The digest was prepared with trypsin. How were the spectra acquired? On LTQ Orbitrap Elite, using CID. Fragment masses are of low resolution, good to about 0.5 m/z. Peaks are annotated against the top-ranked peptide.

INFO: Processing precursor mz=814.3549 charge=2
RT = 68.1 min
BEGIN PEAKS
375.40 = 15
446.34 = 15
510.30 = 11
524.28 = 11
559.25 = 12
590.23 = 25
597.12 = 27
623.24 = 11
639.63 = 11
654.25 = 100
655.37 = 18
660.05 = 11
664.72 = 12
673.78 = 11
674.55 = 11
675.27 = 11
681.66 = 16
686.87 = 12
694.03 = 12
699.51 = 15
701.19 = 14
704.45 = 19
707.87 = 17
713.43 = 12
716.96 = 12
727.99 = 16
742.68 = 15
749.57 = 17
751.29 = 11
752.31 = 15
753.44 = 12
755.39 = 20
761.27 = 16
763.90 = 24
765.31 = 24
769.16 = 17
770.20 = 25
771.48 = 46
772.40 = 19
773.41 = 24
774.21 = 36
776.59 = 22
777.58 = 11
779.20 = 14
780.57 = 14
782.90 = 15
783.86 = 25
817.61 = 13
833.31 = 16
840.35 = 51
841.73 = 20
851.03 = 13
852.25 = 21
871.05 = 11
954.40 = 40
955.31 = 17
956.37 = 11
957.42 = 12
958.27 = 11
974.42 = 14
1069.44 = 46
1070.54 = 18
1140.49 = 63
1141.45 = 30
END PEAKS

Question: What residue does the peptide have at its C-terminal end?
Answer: Arginine, written R.

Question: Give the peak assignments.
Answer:
510.30	y4
597.12	y5 +S
654.25	y6 +G
840.35	y7 +W
954.40	y8 +N
1069.44	y9 +D
1140.49	y10 +A
713.43	y13(2+) +GDI
763.90	y14(2+) +T
559.25	b6
974.42	b9 +DNW
957.42	b9-NH3
655.37	y6 iso1
955.31	y8 iso1
1070.54	y9 iso1
1141.45	y10 iso1

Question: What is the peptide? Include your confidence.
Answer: TTGDIADNWGSM[+15.9949]TSR
Probability correct: 0.99